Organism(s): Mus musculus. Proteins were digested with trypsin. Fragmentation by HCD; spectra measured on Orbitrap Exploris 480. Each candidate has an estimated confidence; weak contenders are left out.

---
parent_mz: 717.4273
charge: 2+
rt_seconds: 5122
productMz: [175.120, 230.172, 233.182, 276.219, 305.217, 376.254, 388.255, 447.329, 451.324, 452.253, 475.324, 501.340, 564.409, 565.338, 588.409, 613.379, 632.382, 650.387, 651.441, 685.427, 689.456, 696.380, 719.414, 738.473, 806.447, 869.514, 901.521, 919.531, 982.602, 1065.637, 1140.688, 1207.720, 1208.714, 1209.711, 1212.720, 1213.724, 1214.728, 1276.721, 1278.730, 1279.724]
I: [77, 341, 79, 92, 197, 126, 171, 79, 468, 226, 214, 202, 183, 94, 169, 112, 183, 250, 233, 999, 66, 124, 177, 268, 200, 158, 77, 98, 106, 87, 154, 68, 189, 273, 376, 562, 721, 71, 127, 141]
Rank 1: [+304.2071]-M[+15.9949]LMSSIK[+304.2071]
P(correct): 99%
Runners-up: none in contention
Modifications: a TMTpro tag on the N-terminus, oxidation on M1 and a TMTpro tag on K7
Calculated monoisotopic mass: 1432.8279 Da
Precursor mass error: +8.5 ppm
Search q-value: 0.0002
Protein: Inositol monophosphatase 1 (Impa1, O55023)
Position in protein: 53-59
Annotation:
y1 +K[+304.2071]	451.324
y2 +I	564.409
y3 +S	651.441
y4 +S	738.473
y5 +M	869.514
y6 +L	982.602
b1 +[+304.2071]-M[+15.9949]	452.253
b2 +L	565.338
b3 +M	696.380
b2-CH4SO	501.340
b3-CH4SO	632.382
b4-CH4SO	719.414
b5-CH4SO	806.447
b6-CH4SO	919.531
parent-CH4SO++	685.427
whole tag	305.217